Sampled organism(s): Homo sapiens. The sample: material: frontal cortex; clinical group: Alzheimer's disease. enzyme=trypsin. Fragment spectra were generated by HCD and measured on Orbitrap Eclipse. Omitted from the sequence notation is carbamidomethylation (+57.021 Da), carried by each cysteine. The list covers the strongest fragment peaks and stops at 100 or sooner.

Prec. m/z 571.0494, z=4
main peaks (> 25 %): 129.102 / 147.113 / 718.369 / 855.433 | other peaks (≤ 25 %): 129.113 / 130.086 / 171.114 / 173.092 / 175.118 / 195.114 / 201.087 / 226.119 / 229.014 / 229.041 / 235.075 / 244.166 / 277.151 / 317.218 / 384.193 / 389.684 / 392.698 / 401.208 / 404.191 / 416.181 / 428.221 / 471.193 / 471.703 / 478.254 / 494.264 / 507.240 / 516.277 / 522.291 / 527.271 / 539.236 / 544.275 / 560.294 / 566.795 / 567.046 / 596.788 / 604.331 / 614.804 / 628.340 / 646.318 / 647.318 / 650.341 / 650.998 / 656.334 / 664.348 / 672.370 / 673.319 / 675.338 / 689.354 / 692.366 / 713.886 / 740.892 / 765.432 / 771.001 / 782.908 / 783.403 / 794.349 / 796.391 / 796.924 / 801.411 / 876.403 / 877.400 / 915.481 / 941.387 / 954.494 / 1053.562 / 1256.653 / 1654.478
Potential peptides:
1. KSDGGVKEPQTTVVHNATDGIK | confident, 99%
Modified residues: none
Formula: C96H161N29O35
Calculated mass: 2280.1710 Da
Mass error: -1.1 ppm
Explained intensity: 52%
Cleavages seen: 13 of 21
Taxon: Homo sapiens
Stretches of unproven order: K1-S2, D3-V6, A17-D19, G20-I21
Fragment ions: 147.113 [y1] | 317.218 [y3] | 604.331 [y6] | 718.369 [y7] | 855.433 [y8] | 428.221 [y8(2+)] | 954.494 [y9] | 1053.562 [y10] | 628.340 [y12(2+)] | 692.366 [y13(2+)] | 740.892 [y14(2+)] | 494.264 [y14(3+)] | 689.354 [y20(3+)] | 544.275 [b6] | 672.370 [b7] | 801.411 [b8] | 401.208 [b8(2+)] | 614.804 [b12(2+)] | 664.348 [b13(2+)] | 713.886 [b14(2+)] | 129.102 [y1-18] | 130.086 [y1-17] | 783.403 [b8-18] | 392.698 [b8-17(2+)] | 516.277 [a6] | 566.795 [precursor-17(4+)] | 567.046 [precursor-17(4+)+i]